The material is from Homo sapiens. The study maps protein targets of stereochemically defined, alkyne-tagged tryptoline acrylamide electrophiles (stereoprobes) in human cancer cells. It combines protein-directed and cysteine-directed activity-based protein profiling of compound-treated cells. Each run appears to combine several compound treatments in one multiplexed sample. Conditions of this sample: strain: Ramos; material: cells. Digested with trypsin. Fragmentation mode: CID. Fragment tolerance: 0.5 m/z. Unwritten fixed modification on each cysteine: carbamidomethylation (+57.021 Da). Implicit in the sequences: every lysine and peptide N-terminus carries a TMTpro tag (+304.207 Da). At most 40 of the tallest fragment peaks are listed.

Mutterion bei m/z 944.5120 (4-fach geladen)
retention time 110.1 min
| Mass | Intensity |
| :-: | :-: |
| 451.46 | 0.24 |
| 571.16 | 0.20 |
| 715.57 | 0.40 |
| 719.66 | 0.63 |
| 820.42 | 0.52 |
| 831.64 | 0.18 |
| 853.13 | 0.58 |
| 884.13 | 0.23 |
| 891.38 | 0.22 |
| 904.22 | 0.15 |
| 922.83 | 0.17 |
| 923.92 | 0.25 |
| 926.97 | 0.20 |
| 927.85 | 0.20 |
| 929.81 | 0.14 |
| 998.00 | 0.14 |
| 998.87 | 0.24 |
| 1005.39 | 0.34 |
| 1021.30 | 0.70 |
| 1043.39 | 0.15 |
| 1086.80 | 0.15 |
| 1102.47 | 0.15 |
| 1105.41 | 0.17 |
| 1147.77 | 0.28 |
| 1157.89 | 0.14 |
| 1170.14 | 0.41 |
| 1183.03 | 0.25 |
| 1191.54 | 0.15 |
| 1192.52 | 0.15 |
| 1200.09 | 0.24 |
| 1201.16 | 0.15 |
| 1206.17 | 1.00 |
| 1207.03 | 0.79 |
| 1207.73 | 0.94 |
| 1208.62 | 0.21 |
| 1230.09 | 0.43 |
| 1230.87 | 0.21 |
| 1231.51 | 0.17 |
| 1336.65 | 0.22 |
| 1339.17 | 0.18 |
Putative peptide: SALIAALCDKDVETLEAPEGRPDSGVPSLR (confidence 0.90)
Elemental formula: C150[13C]14H274N40[15N]4O54S; Monoisotopic mass: 3774.0119 Da; Intensity explained: 38%; Bonds covered: 8 of 29; Source protein: Immunity-related GTPase family Q protein (IRGQ, Q8WZA9); Taxon: Homo sapiens
Explained peaks:
1021.30  b_23 3+
719.66  y_14 2+
853.13  y_21 3+
1170.14  b_16 2+
715.57  y_7
1005.39  y_19 2+
884.13  b_11 2+
891.38  y_17 2+ or y_22 3+
1336.65  y_22 2+
927.85  y_9
571.16  y_11 2+
831.64  b_6
1105.41  b_15 2+ or y_28 3+
1086.80  b_8-H2O